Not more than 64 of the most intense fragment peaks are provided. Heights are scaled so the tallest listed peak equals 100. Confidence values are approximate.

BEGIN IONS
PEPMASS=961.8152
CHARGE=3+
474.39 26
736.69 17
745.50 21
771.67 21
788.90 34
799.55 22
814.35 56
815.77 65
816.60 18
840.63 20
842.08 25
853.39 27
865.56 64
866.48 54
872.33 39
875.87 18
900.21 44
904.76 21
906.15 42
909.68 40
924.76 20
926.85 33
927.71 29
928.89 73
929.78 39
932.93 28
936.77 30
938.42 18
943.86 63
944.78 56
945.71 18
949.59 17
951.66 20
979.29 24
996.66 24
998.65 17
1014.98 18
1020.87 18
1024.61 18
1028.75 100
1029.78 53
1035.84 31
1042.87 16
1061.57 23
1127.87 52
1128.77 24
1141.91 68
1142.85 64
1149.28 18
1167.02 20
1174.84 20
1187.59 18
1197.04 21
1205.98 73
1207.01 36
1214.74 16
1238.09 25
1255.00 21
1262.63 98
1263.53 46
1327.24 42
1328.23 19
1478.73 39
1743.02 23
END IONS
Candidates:
#1 SAPGSSDLVLAESTANEILYDYILEGR	probable
Modified residues: none
Formula: C126H199N31O46
Precursor mass error: +1.8 ppm
Intensity explained: 48%
Cleavages seen: 12 of 26
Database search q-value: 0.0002
Residues the ladder does not order: S1-V9, T14-E17, D21-Y22, E25-R27
Explained peaks:
mz,ion
474.39,y4
814.35,b9
815.77,b17++
865.56,y7
872.33,b18++
909.68,b10-H2O
928.89,b19++
943.86,y16++
979.29,y17++
998.65,b11
1028.75,y8
1029.78,y8 13C
1035.84,y18++
1127.87,b12
1128.77,b12 13C
1141.91,y9 or y20++
1149.28,b22++
1197.04,b23-H2O++
1205.98,b23++
1214.74,b13
1255.00,y10
1262.63,b24++
1743.02,b18

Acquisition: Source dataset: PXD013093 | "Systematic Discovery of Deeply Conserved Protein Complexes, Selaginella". The sample originates from Selaginella moellendorffii. Conditions of this sample: run type: fraction series; material: green tissue; extract: native protein extract, size exclusion chromatography; fraction: SEC fraction 12. Proteolytic enzyme: trypsin. Run on Orbitrap Fusion Lumos. Expect fragment mass errors of up to 0.5 m/z.